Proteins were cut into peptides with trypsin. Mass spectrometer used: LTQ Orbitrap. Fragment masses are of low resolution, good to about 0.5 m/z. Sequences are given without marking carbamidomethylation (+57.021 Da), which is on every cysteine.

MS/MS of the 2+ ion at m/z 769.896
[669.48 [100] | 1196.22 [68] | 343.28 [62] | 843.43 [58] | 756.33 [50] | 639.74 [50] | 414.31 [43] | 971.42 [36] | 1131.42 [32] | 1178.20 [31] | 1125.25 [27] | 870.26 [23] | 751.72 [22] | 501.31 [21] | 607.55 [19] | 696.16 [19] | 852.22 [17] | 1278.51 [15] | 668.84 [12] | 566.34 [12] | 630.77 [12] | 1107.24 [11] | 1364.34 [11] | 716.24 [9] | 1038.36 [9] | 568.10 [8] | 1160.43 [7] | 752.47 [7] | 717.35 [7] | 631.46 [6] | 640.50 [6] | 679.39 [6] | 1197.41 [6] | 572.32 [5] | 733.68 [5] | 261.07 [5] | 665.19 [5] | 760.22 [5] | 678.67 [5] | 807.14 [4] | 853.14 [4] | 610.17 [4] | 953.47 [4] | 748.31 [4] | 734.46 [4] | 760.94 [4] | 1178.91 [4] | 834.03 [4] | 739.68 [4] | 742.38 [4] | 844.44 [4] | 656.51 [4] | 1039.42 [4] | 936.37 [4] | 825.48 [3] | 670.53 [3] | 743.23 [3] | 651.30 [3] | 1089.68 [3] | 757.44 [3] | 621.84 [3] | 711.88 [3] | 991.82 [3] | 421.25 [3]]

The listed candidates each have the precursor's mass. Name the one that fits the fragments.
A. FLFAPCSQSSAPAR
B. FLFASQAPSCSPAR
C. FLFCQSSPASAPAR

The answer is C, FLFCQSSPASAPAR. b and y ions that find a matching peak: 14 for A, 9 for B and 20 for C.

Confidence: high, 99%
Matched peaks:
- y7, 669.48
- b11, 1196.22
- y3, 343.28
- y9, 843.43
- y8, 756.33
- y12²⁺, 639.74
- y4, 414.31
- y10, 971.42
- y11, 1131.42
- b10, 1125.25
- b7, 870.26
- y5, 501.31
- b5, 696.16
- b7-H2O, 852.22
- y12, 1278.51
- y11²⁺, 566.34
- y12-H2O²⁺, 630.77
- b10-H2O, 1107.24
- b13, 1364.34
- b9, 1038.36
- b4, 568.10
- b5-NH3, 679.39
- b11 M+1, 1197.41
- y6, 572.32
- b2, 261.07
- y10-H2O, 953.47
- precursor-H2O²⁺, 760.94
- y9 M+1, 844.44
- b9 M+1, 1039.42
- y9-H2O, 825.48
- y7 M+1, 670.53
- y7-H2O, 651.30
- y8 M+1, 757.44